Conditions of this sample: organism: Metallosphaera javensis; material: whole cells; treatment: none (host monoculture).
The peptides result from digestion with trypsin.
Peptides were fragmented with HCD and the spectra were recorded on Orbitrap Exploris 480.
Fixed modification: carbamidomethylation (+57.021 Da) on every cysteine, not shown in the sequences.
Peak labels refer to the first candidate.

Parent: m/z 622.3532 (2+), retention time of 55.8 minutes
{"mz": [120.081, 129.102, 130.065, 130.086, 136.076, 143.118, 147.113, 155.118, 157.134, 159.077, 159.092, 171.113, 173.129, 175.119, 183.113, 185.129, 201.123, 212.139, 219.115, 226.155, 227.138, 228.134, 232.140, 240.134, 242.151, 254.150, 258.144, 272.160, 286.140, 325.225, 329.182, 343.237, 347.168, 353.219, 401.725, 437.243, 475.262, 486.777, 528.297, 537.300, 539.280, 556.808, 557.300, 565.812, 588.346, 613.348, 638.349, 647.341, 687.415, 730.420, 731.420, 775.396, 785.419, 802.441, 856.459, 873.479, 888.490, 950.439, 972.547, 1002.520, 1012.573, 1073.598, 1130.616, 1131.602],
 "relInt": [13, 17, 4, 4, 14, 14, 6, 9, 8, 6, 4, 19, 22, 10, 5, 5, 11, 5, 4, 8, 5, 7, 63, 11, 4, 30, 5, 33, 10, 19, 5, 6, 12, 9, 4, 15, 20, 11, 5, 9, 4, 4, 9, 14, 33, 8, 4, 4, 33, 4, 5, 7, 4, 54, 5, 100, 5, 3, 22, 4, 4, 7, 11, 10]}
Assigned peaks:
- y_1 +R, 175.119
- y_2 +G, 232.140
- y_3 +D, 347.168
- y_4 +K, 475.262
- y_5 +I, 588.346
- y_6 +V, 687.415
- y_7 +D, 802.441
- y_7++, 401.725
- y_8 +A, 873.479
- y_8++, 437.243
- y_9 +V, 972.547
- y_9++, 486.777
- y_10 +T, 1073.598
- y_10++, 537.300
- y_11 +G, 1130.616
- y_11++, 565.812
- b_2 +LG, 171.113
- b_3 +T, 272.160
- b_10, 1012.573
- y_7-NH3, 785.419
- y_8-NH3, 856.459
- y_10-H2O++, 528.297
- y_11-H2O++, 556.808
- b_3-H2O, 254.150
- b_4-H2O, 353.219
- b_6-H2O, 539.280
- b_7-H2O, 638.349
- a_2, 143.118
- p-H2O++, 613.348
- internal-GT, 159.077
- internal-TV-CO, 173.129
- internal-TV-H2O, 183.113
- internal-TV, 201.123
- internal-GTV-H2O, 240.134
- internal-GTV, 258.144
- internal-VAD, 286.140
- internal-GTVA, 329.182
Assignment: LGTVADVIKDGR, 99%
Chemical formula: C53H94N16O18; Calculated mass: 1242.6932 Da; Precursor mass error: -1.1 ppm; Intensity explained: 77%; Bond coverage: 11 of 11; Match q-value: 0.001; Measured neutral mass: 1242.692 Da; Specificity: one end was not made by the enzyme